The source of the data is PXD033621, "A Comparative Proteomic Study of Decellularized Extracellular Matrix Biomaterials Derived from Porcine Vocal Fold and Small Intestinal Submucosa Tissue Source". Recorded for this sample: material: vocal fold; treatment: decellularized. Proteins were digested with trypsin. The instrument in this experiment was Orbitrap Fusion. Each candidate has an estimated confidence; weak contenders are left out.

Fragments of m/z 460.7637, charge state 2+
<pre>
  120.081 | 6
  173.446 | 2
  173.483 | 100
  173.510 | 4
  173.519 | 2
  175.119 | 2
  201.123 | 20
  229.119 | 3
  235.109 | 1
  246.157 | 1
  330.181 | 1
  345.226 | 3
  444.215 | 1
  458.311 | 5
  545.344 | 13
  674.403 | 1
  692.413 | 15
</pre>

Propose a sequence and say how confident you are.
DLFSLVAR 90% / DLFSLGLR 5%
Different peptides fit this precursor.

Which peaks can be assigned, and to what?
{"120.081": "immonium F", "175.119": "y1", "201.123": "a2", "229.119": "b2", "246.157": "y2", "345.226": "y3", "458.311": "y4", "545.344": "y5", "674.403": "y6-18", "692.413": "y6"}

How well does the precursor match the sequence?
Theoretical m/z = 460.7636, thus error = +0.1 ppm.